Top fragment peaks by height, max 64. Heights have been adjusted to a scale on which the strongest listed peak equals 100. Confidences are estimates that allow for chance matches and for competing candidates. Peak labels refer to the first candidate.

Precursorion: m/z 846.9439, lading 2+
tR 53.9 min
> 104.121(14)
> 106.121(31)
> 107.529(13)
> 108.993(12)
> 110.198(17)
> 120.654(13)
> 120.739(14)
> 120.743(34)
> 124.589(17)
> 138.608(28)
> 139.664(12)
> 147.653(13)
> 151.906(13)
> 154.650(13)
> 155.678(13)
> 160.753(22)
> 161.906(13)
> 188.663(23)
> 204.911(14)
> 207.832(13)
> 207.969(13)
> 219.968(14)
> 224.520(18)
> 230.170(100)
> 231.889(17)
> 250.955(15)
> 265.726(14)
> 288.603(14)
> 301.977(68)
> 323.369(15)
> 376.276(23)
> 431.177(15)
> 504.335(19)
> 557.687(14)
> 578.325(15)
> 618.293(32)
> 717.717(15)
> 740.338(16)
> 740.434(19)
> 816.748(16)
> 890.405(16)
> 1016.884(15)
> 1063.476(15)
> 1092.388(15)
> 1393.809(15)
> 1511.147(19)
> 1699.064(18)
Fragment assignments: y1 (376.276); y3 (504.335); b4 (618.293); b7 (890.405); whole tag (230.170)
Shortlist:
- (tmt)-SEGDQSGVEAGAK(tmt) (confidence 0.90)
Mods: a TMT 6/10/11-plex tag on the N-terminus and a TMT 6/10/11-plex tag on K13 | Precursor mass error: +0.0 ppm | Cleavages seen: 4 of 12 | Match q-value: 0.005 | Observed mass: 1691.873 Da | Order not fixed by the main ion series: S1-D4, Q5-G7, V8-A10, G11-A12

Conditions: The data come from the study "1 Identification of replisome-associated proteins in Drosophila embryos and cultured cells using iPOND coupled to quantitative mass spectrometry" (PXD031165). Species of origin: Drosophila melanogaster. Sample details: material: whole embryos; time: 3-5 h after egg laying (post-MZT); extract: iPOND streptavidin pull-down of EdU-labelled nascent chromatin; multiplexed conditions: EdU pulse and thymidine chase replicates. Proteins were digested with trypsin. Fragmentation type: HCD.